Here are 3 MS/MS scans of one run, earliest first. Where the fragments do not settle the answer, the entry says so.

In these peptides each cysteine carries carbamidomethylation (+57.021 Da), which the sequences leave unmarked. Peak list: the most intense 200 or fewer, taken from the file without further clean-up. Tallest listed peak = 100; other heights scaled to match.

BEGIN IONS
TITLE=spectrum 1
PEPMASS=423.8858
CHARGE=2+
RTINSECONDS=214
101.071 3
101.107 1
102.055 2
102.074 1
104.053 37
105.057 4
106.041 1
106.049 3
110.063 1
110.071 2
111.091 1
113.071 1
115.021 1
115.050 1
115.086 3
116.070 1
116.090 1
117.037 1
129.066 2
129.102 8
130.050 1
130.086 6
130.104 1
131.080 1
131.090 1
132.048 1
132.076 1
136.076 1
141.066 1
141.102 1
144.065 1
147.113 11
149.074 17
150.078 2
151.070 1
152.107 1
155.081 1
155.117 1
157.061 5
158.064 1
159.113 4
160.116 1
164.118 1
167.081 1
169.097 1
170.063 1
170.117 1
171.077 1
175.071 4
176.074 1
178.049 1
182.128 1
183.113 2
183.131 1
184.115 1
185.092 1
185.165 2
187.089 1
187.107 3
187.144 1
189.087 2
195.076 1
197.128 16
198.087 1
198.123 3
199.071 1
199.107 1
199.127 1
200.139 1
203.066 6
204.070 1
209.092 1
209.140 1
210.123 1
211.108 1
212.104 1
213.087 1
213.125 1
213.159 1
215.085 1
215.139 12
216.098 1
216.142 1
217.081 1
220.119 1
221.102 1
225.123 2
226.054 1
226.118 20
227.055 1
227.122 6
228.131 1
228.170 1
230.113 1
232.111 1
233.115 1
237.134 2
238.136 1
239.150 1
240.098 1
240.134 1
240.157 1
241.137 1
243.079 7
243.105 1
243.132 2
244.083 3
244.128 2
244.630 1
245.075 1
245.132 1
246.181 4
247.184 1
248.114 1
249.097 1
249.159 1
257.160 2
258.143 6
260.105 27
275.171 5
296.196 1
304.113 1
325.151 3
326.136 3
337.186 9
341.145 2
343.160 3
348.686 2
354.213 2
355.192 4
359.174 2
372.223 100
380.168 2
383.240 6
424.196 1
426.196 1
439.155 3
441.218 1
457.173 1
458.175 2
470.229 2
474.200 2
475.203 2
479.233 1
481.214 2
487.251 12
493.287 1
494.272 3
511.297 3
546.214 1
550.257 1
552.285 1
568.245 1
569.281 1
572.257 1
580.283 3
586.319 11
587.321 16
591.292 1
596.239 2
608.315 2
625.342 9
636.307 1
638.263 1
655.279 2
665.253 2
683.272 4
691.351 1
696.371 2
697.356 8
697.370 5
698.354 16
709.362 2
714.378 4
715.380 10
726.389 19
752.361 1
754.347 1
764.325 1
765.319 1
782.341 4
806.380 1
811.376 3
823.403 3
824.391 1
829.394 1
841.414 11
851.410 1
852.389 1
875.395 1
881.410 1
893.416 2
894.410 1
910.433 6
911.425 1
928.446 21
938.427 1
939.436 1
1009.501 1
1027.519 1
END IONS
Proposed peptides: no reliable match

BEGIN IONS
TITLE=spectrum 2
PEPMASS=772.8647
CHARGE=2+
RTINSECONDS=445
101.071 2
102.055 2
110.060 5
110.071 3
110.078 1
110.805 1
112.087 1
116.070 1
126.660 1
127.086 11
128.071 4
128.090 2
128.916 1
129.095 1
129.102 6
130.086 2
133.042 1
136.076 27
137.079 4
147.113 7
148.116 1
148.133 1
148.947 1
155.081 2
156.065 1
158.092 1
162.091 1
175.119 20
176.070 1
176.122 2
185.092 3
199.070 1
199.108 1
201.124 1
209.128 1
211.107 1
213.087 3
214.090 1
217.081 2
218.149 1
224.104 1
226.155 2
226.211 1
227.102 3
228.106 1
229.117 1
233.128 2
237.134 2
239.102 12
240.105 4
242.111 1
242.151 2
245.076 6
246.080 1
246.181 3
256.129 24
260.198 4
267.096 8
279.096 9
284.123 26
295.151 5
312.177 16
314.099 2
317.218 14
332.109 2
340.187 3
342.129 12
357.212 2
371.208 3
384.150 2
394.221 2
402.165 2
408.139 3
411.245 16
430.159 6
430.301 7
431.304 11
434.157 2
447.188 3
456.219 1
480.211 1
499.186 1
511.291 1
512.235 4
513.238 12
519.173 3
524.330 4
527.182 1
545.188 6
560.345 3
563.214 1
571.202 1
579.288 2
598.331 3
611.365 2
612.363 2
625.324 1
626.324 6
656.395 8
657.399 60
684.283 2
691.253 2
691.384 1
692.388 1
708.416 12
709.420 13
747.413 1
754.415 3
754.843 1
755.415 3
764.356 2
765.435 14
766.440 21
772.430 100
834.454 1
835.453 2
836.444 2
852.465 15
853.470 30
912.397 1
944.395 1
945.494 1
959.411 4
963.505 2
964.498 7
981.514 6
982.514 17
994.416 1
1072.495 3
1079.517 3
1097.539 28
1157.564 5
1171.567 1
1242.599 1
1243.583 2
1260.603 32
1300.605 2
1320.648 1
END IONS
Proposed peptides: no confident match

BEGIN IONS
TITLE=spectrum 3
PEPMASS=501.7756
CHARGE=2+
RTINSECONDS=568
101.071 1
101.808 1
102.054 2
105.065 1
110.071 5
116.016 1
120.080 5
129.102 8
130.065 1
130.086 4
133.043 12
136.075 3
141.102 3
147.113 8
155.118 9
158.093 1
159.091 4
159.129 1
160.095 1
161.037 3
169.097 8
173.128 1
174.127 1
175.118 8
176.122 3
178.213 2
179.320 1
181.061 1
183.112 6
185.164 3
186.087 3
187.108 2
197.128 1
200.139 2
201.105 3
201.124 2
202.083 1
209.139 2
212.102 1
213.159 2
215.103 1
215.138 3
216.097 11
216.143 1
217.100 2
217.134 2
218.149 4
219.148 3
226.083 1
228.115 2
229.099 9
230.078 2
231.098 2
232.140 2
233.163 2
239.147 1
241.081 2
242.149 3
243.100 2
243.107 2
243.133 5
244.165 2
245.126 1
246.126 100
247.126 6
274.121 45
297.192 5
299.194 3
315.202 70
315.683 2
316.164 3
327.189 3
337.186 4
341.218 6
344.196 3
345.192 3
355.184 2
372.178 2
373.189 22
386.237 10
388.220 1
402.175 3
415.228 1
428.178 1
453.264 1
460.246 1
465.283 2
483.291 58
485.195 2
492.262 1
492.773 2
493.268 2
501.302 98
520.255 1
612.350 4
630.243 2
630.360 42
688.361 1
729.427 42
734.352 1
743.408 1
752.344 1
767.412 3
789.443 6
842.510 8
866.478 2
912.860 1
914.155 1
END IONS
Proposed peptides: unassigned

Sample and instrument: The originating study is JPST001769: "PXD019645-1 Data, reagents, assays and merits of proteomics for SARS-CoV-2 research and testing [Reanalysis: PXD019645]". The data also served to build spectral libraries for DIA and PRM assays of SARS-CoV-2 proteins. Proteolysis: trypsin. Instrument used: Orbitrap Fusion Lumos.